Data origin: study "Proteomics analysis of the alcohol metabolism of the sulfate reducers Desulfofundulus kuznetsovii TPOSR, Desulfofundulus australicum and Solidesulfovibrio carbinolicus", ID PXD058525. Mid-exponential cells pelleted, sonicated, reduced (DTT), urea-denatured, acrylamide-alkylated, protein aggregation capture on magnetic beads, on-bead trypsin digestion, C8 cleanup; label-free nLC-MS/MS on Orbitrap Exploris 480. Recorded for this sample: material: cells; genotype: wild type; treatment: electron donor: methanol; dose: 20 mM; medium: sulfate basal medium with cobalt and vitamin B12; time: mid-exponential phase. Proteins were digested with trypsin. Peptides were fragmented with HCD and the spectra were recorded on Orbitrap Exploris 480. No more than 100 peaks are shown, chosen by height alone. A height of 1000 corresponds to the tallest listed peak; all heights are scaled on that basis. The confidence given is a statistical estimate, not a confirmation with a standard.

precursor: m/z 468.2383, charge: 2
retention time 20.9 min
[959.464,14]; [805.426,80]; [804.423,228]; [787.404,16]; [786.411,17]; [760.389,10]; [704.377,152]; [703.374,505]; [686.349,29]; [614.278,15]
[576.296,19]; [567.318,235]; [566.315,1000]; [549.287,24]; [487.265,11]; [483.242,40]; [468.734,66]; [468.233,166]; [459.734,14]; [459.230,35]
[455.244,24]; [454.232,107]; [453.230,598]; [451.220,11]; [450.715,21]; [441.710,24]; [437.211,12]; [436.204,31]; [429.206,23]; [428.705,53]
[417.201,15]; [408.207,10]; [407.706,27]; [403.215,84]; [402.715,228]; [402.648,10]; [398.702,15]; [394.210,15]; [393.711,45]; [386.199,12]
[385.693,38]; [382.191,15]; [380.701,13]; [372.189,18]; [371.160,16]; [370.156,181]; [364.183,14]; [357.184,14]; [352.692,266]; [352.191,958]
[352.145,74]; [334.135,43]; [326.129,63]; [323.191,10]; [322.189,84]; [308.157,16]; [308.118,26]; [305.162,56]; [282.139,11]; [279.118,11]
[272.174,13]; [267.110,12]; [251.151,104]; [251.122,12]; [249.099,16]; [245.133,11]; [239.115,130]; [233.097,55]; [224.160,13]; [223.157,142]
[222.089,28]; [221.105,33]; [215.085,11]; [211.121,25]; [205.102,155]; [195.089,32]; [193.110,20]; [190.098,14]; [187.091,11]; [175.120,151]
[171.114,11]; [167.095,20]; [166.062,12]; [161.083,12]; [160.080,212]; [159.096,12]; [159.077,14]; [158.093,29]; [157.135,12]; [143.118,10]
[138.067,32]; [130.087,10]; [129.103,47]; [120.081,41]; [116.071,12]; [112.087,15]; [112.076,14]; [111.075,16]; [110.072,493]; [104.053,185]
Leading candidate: MTHIMFR, very high
Mods: none | Formula: C41H66N12O9S2 | Calculated monoisotopic mass: 934.4517 Da | Bonds covered: 6 of 6 | Observed mass: 934.462 Da | Residues the ladder does not order: none
Explained peaks: 104.053 immonium M | 110.072 immonium H | 111.075 immonium H iso1 | 112.087 immonium R-NH3 | 120.081 immonium F | 158.093 y_1-NH3 | 175.120 y_1 | 205.102 a_2 | 211.121 internal TH-CO | 215.085 b_2-H2O | 221.105 internal TH-H2O | 223.157 internal HI-CO | 224.160 internal HI-CO iso1 | 233.097 b_2 | 239.115 internal TH | 245.133 internal IM | 251.122 internal MF-CO | 251.151 internal HI | 279.118 internal MF | 305.162 y_2-NH3 | 322.189 y_2 | 323.191 y_2 iso1 | 352.145 b_3-H2O | 352.191 y_5(2+) | 352.692 y_5(2+) iso1 | 370.156 b_3 | 371.160 b_3 iso1 | 382.191 internal HIM | 393.711 y_6-H2O(2+) | 394.210 y_6-H2O(2+) iso1 | 402.715 y_6(2+) | 403.215 y_6(2+) iso1 | 436.204 y_3-NH3 | 437.211 y_3-NH3 iso1 | 453.230 y_3 | 454.232 y_3 iso1 | 455.244 a_4 | 459.230 parent-H2O(2+) | 459.734 parent-H2O(2+) iso1 | 468.233 parent(2+) | 468.734 parent(2+) iso1 | 483.242 b_4 | 549.287 y_4-NH3 | 566.315 y_4 | 567.318 y_4 iso1 | 614.278 b_5 | 686.349 y_5-NH3 | 703.374 y_5 | 704.377 y_5 iso1 | 786.411 y_6-H2O | 804.423 y_6 | 805.426 y_6 iso1